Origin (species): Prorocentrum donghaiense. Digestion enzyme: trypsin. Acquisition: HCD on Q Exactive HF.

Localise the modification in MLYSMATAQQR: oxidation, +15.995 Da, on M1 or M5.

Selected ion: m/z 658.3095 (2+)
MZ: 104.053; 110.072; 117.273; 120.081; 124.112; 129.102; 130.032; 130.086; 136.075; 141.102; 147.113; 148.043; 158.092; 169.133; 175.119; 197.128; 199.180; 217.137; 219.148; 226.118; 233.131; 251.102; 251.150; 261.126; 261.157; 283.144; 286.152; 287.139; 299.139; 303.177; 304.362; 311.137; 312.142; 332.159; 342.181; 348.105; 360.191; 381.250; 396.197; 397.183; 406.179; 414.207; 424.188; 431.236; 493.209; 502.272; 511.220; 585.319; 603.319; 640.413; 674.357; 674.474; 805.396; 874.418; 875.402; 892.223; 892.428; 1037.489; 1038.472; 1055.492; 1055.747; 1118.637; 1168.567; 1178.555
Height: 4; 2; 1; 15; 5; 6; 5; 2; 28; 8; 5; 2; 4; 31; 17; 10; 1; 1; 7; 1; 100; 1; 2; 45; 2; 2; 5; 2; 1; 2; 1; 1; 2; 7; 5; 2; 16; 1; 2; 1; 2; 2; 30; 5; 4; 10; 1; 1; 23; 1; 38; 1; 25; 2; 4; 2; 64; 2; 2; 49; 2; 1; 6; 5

The location is M1: M[Oxidation]LYSMATAQQR. The observation of b2 at 261.126, y8 at 892.428 and y9 at 1055.492 is consistent with M1 and inconsistent with M5.

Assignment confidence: high, 99%
Identified fragments: y1 175.119, y2 303.177, y3 431.236, y4 502.272, y5 603.319, y6 674.357, y7 805.396, y8 892.428, y9 1055.492, y10 1168.567, b2 261.126, b3 424.188, b4 511.220, y1-NH3 158.092, y2-NH3 286.152, y3-NH3 414.207, y8-H2O 874.418, y8-NH3 875.402, y9-H2O 1037.489, y9-NH3 1038.472, b2-CH4SO 197.128, b3-CH4SO 360.191, b3-H2O 406.179, b4-H2O 493.209, a2 233.131, a3 396.197, int. YS 251.102, imm(M) 104.053, imm(Y) 136.075